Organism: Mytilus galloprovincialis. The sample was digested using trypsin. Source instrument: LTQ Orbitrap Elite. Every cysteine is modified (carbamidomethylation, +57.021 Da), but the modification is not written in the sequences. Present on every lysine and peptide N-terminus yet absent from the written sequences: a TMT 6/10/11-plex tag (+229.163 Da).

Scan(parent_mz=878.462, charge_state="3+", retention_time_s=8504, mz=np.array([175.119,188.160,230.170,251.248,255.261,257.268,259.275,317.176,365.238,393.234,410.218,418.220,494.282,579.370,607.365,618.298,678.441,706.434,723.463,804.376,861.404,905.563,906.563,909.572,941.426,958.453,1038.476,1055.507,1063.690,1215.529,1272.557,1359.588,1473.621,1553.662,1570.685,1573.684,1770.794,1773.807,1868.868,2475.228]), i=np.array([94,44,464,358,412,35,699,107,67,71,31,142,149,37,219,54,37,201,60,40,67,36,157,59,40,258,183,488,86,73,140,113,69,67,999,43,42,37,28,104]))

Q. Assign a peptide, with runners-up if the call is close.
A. YTLVKPNSGCPPGWAEGWR [0.99]

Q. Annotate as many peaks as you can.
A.
y1: 175.12
cleaved tag: 230.17
a1: 365.24
b1: 393.23
y3: 418.22
b2: 494.28
a3: 579.37
b3: 607.37
y5: 618.30
a4: 678.44
b4: 706.43
y6: 804.38
y7: 861.40
y8-NH3: 941.43
y8: 958.45
y9-NH3: 1038.48
y9: 1055.51
b5: 1063.69
y10: 1215.53
y11: 1272.56
y12: 1359.59
y13: 1473.62
y14-NH3: 1553.66
y14: 1570.69

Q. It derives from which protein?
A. Apextrin C-terminal domain-containing protein (MGAL_10B026679, A0A8B6EPD9), residues 25 to 43.

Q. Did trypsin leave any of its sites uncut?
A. There are none.

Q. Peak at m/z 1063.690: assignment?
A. The ion at m/z 1063.690 is b5, corresponding to the first 5 residues (YTLVK), charge 1+.

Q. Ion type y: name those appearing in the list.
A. y1, y3, y5, y6, y7, y8, y9, y10, y11, y12, y13 and y14.